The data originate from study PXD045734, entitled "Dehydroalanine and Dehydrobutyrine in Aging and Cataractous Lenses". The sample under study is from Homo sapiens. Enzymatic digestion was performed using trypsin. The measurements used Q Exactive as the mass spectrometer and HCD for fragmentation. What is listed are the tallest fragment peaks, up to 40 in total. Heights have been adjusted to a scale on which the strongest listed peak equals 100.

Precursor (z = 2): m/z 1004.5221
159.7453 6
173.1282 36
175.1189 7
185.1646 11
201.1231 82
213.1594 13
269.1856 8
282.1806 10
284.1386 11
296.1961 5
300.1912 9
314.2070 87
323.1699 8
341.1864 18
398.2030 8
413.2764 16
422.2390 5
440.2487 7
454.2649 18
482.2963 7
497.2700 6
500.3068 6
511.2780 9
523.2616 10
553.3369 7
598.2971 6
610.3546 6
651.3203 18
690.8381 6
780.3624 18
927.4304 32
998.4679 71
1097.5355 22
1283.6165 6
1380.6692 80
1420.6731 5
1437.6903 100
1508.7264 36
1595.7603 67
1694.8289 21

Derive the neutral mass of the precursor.
With 1.00728 as the proton mass, (m/z − 1.00728) × 2 = 2007.030 Da.

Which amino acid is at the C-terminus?
R, arginine.

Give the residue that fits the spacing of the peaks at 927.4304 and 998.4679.
The gap comes to 71.0375. The residue that fits is alanine (A), residue mass 71.0371.

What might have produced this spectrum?
1. SIIVSAGPWVAFEQSNFR (confidence 99%)

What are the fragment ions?
175.1189 = y1 | 523.2616 = y4 | 651.3203 = y5 | 780.3624 = y6 | 927.4304 = y7 | 998.4679 = y8 | 1097.5355 = y9 | 1283.6165 = y10 | 1380.6692 = y11 | 690.8381 = y11++ | 1437.6903 = y12 | 1508.7264 = y13 | 1595.7603 = y14 | 1694.8289 = y15 | 201.1231 = b2 | 314.2070 = b3 | 413.2764 = b4 | 500.3068 = b5 | 1420.6731 = y12-NH3 | 296.1961 = b3-H2O | 482.2963 = b5-H2O | 553.3369 = b6-H2O | 610.3546 = b7-H2O | 173.1282 = a2 | 185.1646 = IV-CO internal | 213.1594 = IV internal | 282.1806 = IVS-H2O internal | 284.1386 = PW internal | 300.1912 = IVS internal

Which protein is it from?
Beta-crystallin B1 (CRYBB1, P53674), residues 93 to 110.

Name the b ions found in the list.
b2, b3, b4 and b5.

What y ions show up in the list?
y1, y4, y5, y6, y7, y8, y9, y10, y11, y12, y13, y14 and y15.